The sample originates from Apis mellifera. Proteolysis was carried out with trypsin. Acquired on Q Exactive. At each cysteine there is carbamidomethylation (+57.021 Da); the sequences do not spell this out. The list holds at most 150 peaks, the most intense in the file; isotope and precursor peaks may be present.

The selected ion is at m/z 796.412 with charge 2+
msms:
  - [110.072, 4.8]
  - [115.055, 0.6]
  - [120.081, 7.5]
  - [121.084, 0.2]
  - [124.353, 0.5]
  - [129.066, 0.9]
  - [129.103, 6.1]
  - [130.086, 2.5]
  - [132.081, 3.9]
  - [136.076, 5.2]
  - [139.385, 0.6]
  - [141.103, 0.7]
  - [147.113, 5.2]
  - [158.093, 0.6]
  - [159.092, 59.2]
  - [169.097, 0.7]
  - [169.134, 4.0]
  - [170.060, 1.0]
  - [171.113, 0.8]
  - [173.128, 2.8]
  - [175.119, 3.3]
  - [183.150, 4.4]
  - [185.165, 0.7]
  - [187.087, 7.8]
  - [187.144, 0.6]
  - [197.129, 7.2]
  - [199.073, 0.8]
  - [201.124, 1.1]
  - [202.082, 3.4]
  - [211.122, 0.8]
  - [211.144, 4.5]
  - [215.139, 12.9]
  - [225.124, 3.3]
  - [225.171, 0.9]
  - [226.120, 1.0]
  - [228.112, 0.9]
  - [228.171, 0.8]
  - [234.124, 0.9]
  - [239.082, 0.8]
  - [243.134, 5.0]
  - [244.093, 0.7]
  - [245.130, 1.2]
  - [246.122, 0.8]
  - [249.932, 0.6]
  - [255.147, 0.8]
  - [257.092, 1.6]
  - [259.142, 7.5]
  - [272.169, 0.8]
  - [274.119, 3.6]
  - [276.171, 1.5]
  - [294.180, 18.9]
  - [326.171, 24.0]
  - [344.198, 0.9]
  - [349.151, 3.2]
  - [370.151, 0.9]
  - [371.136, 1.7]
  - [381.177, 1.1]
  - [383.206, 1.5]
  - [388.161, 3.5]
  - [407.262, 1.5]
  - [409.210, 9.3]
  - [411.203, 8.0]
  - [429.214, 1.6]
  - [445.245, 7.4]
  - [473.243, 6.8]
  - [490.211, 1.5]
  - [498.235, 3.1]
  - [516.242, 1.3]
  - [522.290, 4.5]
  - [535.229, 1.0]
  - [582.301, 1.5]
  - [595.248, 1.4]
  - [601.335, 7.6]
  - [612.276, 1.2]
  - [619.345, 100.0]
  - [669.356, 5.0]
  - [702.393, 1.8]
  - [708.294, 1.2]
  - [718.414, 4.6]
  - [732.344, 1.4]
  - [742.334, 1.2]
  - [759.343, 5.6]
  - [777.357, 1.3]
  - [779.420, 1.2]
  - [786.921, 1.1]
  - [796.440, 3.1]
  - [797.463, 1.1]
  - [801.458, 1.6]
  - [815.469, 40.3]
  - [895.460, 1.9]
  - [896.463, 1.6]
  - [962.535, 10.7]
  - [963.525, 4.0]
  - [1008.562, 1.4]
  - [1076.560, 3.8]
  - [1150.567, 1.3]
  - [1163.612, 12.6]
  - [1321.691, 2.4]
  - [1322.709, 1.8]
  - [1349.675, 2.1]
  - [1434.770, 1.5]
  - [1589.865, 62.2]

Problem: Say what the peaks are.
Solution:
147.113 → y1 +K
294.180 → y2 +F
409.210 → y3 +D
522.290 → y4 +L
619.345 → y5 +P
718.414 → y6 +V
815.469 → y7 +P
962.535 → y8 +F
1163.612 → y10 +SN
582.301 → y10^2+
1349.675 → y11 +W
243.134 → b2 +EL
429.214 → b3 +W
516.242 → b4 +S
777.357 → b6 +NF
129.103 → y1-H2O
130.086 → y1-NH3
276.171 → y2-H2O
601.335 → y5-H2O
225.124 → b2-H2O
411.203 → b3-H2O
498.235 → b4-H2O
612.276 → b5-H2O
759.343 → b6-H2O
215.139 → a2
169.134 → PV-CO internal
183.150 → PL-CO internal
197.129 → PV internal
202.082 → SN internal
211.144 → PL internal
245.130 → FP internal
246.122 → WS-CO internal
274.119 → WS internal
326.171 → PLD internal
344.198 → FPV internal
349.151 → SNF internal
370.151 → WSN-H2O internal
388.161 → WSN internal
407.262 → PVPL internal
473.243 → PLDF internal
535.229 → WSNF internal
669.356 → PVPLDF internal
120.081 → F immonium
159.092 → W immonium
121.084 → F immonium isotope

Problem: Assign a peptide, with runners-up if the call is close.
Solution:
* ELWSNFPVPLDFK - confident, 99%

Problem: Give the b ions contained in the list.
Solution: b2, b3, b4 and b6.

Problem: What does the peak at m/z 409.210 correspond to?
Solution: Ion y3 is the peak at m/z 409.210: the last 3 residues (DFK), charge 1+.

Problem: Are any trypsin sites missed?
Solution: Zero.

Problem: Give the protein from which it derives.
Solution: Sensory neuron membrane protein 1 (P86905), residues 47 to 59 (other genes whose proteins hold it: 1).